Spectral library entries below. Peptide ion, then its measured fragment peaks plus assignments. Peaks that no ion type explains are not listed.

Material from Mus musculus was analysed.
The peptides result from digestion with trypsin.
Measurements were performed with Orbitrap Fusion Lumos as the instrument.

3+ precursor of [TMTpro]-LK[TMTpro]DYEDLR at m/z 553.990
(288.203, 100) <y2+>
(1372.761, 38) <b6+>
(695.336, 15) <y5+>
(175.119, 14) <y1+>
(965.628, 10) <b3+>
(271.176, 5) <y2-NH3+>
(418.299, 4) <b1+>
(1257.733, 4) <b5+>
(403.230, 3) <y3+>
(158.092, 3) <y1-NH3+>
(305.214, 3) <cleaved tag>
(1128.692, 2) <b4+>
(850.601, 2) <b2+>
(810.363, 2) <y6+>
(390.304, 1) <a1+>
(136.075, 1) <imm(Y)>
(386.204, 1) <y3-NH3+>
How sure: confident

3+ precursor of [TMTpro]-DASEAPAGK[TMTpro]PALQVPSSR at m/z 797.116
(954.535, 100) <y9+>
(1611.948, 62) <y13+>
(446.235, 54) <y4+>
(778.390, 52) <b5+>
(707.353, 42) <b4+>
(1435.804, 33) <b9+>
(420.241, 32) <b1+>
(305.214, 20) <cleaved tag>
(545.303, 17) <y5+>
(429.208, 17) <y4-NH3+>
(673.363, 15) <y6+>
(175.118, 15) <y1+>
(491.278, 14) <b2+>
(1682.987, 14) <y14+>
(786.446, 14) <y7+>
(578.313, 13) <b3+>
(1845.032, 12) <b13+>
(658.423, 11) <int. PAGK[TMTpro]>
(722.431, 10) <y11++>
(946.477, 9) <b7+>
(1407.815, 9) <a9+>
(679.357, 9) <a4+>
(791.443, 8) <prec-NH3+++>
(1443.849, 8) <y11+>
(906.514, 8) <y15++>
(1514.882, 7) <y12+>
(392.245, 7) <a1+>
(1970.089, 7) <y17+>
(410.239, 6) <int. PALQ>
(858.996, 6) <b12++>
(509.308, 6) <int. PALQV>
(972.552, 6) <b14++>
(158.092, 4) <y1-NH3+>
How sure: confident

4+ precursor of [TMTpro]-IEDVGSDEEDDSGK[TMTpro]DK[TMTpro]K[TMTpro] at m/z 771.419
(662.367, 100) <b3+>
(1575.003, 45) <y6+>
(418.298, 42) <b1+>
(883.622, 38) <y2+>
(305.214, 36) <cleaved tag>
(1690.030, 34) <y7+>
(761.435, 33) <b4+>
(451.320, 31) <y1+>
(1020.515, 30) <b7+>
(547.341, 26) <b2+>
(2322.215, 20) <y13+>
(390.304, 20) <a1+>
(1508.652, 20) <b11+>
(2063.138, 19) <y10+>
(818.457, 18) <b5+>
(1393.627, 17) <b10+>
(1805.057, 14) <y8+>
(2421.292, 12) <y14+>
(2665.350, 11) <y16+>
(1149.556, 10) <b8+>
(2200.031, 9) <b15+>
(744.488, 9) <y5++>
(245.077, 8) <int. ED>
(1278.601, 8) <b9+>
(998.646, 7) <y3+>
(1934.095, 7) <y9+>
(2178.156, 6) <y11+>
(905.490, 6) <b6+>
(692.389, 5) <int. DSGK[TMTpro]>
(499.827, 5) <y3++>
(958.541, 4) <y9-H2O++>
(519.345, 4) <a2+>
(1002.510, 4) <b7-H2O+>
How sure: confident

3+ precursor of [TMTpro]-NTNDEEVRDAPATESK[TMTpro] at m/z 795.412
(749.376, 100) <b4+>
(1377.763, 73) <y10+>
(1007.459, 68) <b6+>
(538.353, 66) <y2+>
(451.320, 66) <y1+>
(305.214, 55) <cleaved tag>
(1007.568, 54) <y7+>
(768.441, 49) <y4+>
(936.530, 47) <y6+>
(1635.846, 47) <y12+>
(419.258, 46) <b1+>
(789.740, 44) <prec-NH3+++>
(1377.651, 39) <b9+>
(1846.871, 31) <b14+>
(753.907, 27) <y11++>
(878.421, 25) <b5+>
(689.328, 22) <b9++>
(724.844, 21) <b10++>
(967.459, 21) <b15++>
(667.391, 20) <y3+>
(915.430, 18) <b14-NH3++>
How sure: confident

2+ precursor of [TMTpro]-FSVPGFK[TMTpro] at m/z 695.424
(752.462, 100) <y4+>
(539.314, 38) <b2+>
(638.383, 37) <b3+>
(451.320, 22) <y1+>
(452.283, 21) <b1+>
(610.388, 16) <a3+>
(305.214, 16) <cleaved tag>
(620.373, 12) <b3-H2O+>
(424.288, 8) <a1+>
(938.562, 7) <y6+>
(655.410, 6) <y3+>
(521.304, 6) <b2-H2O+>
(598.390, 6) <y2+>
(851.531, 5) <y5+>
(120.080, 3) <imm(F)>
(511.320, 3) <a2+>
(792.457, 3) <b5+>
(734.452, 1) <y4-H2O+>
(735.434, 1) <b4+>
How sure: confident